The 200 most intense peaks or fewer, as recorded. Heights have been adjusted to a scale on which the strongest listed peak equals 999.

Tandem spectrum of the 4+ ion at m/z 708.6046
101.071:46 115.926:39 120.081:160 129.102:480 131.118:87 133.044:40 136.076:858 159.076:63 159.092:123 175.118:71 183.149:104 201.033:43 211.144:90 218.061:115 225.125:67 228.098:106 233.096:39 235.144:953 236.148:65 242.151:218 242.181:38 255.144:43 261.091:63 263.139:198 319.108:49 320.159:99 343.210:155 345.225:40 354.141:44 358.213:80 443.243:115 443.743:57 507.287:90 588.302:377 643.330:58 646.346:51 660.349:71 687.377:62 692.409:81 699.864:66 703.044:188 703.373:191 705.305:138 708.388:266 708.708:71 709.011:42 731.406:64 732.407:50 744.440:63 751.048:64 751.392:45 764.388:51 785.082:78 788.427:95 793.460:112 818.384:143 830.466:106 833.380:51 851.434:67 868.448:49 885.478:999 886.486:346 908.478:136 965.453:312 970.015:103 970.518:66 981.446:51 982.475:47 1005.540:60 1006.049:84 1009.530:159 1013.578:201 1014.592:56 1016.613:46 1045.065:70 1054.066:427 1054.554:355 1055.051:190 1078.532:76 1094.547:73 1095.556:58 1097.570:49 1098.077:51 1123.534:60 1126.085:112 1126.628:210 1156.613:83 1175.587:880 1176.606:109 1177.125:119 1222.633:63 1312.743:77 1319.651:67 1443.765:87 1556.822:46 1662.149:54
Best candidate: YVGC[+57.0215]TGSPAGSHTIMWLKPTVNEVAR [0.99]
Formula: C124H195N35O37S2; Calculated mass: 2830.3895 Da; Error: -0.1 ppm; Intensity explained: 53%; Neutral mass: 2830.389 Da; Order not shown by the fragments: Y1-V2, G10-I14, W16-L17, N22-E23, V24-A25
Explained peaks:
885.48	y8
235.14	a2
136.08	imm Y
1054.07	y19++
588.30	y5
886.49	y8 iso1
965.45	b18-NH3++
1013.58	y9
263.14	b2
703.37	y19+++ iso1
703.04	y19+++
159.09	imm W
443.24	y8++
218.06	internal GC[+57.0215]
1126.09	y21++
1176.61	y22++
970.02	y17++
320.16	b3
788.43	y7
507.29	y9++
1443.77	y12
1006.05	y18++ iso1
1312.74	y11
175.12	y1
1045.07	y19-H2O++
970.52	y17++ iso1
236.15	a2 iso1
751.05	y21+++
159.08	internal TG
687.38	y6
1005.54	y18++
443.74	y8++ iso1
1098.08	y20++ iso1
319.11	internal GC[+57.0215]T
868.45	y8-NH3
1097.57	y20++
345.23	y3
133.04	imm C(cam)

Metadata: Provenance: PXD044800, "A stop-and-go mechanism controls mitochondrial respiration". Organism of origin: Saccharomyces cerevisiae. Sample conditions: material: mitochondria. The peptides come from proteins digested with trypsin. For these measurements the instrument was Orbitrap Exploris 480.